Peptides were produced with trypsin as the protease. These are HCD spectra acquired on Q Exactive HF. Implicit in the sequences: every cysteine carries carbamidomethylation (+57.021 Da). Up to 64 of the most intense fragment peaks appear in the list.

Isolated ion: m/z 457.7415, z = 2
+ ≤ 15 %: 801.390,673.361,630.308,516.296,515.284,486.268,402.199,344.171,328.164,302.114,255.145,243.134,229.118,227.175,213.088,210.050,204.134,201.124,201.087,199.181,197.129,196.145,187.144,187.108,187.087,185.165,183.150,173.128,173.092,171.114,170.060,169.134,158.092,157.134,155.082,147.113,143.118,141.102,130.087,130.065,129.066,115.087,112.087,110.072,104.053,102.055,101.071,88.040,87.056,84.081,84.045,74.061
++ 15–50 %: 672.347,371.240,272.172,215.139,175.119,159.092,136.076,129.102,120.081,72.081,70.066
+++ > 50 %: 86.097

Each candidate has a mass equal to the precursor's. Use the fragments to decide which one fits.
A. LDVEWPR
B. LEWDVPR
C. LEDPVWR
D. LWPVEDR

B, namely LEWDVPR. Matches (b and y ions) = 4 for A, 7 for B, 4 for C and 2 for D.

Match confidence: almost certain
Marked peaks: [(175.119, "y1+"), (272.172, "y2+"), (371.240, "y3+"), (486.268, "y4+"), (672.347, "y5+"), (801.390, "y6+"), (243.134, "b2+"), (158.092, "y1-NH3+"), (255.145, "y2-NH3+"), (328.164, "y5-NH3++"), (215.139, "a2+"), (169.134, "VP-CO internal"), (197.129, "VP internal"), (302.114, "WD internal"), (70.066, "Imm-P"), (72.081, "Imm-V"), (84.045, "Imm-E-H2O"), (86.097, "Imm-L/I"), (88.040, "Imm-D"), (102.055, "Imm-E"), (112.087, "Imm-R-NH3"), (159.092, "Imm-W")]